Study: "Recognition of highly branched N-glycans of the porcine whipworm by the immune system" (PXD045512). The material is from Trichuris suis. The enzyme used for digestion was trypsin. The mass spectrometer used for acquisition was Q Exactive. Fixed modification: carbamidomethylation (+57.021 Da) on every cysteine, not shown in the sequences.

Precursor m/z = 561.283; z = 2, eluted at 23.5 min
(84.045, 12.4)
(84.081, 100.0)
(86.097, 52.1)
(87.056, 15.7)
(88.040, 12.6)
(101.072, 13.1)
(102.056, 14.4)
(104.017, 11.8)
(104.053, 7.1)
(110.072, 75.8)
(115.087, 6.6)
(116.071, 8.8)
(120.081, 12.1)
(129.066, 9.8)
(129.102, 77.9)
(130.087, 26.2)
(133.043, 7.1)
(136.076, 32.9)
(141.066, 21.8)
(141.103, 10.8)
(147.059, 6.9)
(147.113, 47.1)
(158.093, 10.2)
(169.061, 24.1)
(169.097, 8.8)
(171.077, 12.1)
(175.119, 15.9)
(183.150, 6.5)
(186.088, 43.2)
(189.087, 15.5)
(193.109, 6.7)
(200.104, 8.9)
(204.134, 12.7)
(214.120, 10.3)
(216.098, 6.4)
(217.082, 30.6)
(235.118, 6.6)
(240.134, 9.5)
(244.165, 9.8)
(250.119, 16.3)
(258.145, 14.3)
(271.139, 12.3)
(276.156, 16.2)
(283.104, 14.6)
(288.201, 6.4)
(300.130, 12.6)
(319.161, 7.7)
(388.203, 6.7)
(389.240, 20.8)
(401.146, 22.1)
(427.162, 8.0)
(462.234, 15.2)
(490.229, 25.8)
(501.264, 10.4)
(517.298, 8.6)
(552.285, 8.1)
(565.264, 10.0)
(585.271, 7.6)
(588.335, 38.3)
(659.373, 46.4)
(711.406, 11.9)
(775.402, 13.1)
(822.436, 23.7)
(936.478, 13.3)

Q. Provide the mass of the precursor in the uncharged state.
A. Result 1120.551 Da; calc: (m/z − 1.00728) × 2.

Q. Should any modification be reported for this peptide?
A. No, nothing to report.

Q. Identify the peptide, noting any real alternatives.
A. {"ANNYAAQLEK": "99%"}

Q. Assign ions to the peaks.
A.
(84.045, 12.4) [E-H2O immonium]
(84.081, 100.0) [K-NH3 immonium]
(86.097, 52.1) [L/I immonium]
(87.056, 15.7) [N immonium]
(88.040, 12.6) [n/a]
(101.072, 13.1) [Q immonium]
(102.056, 14.4) [E immonium]
(104.017, 11.8) [n/a]
(104.053, 7.1) [n/a]
(110.072, 75.8) [n/a]
(115.087, 6.6) [n/a]
(116.071, 8.8) [n/a]
(120.081, 12.1) [n/a]
(129.066, 9.8) [n/a]
(129.102, 77.9) [y1-H2O]
(130.087, 26.2) [y1-NH3]
(133.043, 7.1) [n/a]
(136.076, 32.9) [Y immonium]
(141.066, 21.8) [n/a]
(141.103, 10.8) [n/a]
(147.059, 6.9) [n/a]
(147.113, 47.1) [y1]
(158.093, 10.2) [a2]
(169.061, 24.1) [b2-NH3]
(169.097, 8.8) [n/a]
(171.077, 12.1) [n/a]
(175.119, 15.9) [n/a]
(183.150, 6.5) [n/a]
(186.088, 43.2) [b2]
(189.087, 15.5) [n/a]
(193.109, 6.7) [n/a]
(200.104, 8.9) [n/a]
(204.134, 12.7) [n/a]
(214.120, 10.3) [n/a]
(216.098, 6.4) [n/a]
(217.082, 30.6) [n/a]
(235.118, 6.6) [n/a]
(240.134, 9.5) [n/a]
(244.165, 9.8) [n/a]
(250.119, 16.3) [n/a]
(258.145, 14.3) [y2-H2O]
(271.139, 12.3) [int(AAQ)]
(276.156, 16.2) [y2]
(283.104, 14.6) [b3-NH3]
(288.201, 6.4) [n/a]
(300.130, 12.6) [b3]
(319.161, 7.7) [n/a]
(388.203, 6.7) [n/a]
(389.240, 20.8) [y3]
(401.146, 22.1) [n/a]
(427.162, 8.0) [n/a]
(462.234, 15.2) [n/a]
(490.229, 25.8) [n/a]
(501.264, 10.4) [n/a]
(517.298, 8.6) [y4]
(552.285, 8.1) [n/a]
(565.264, 10.0) [n/a]
(585.271, 7.6) [n/a]
(588.335, 38.3) [y5]
(659.373, 46.4) [y6]
(711.406, 11.9) [n/a]
(775.402, 13.1) [n/a]
(822.436, 23.7) [y7]
(936.478, 13.3) [y8]

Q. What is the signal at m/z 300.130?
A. You are looking at b3 at m/z 300.130, which corresponds to the first 3 residues (ANN), charge 1+.

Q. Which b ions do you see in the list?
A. b2 and b3.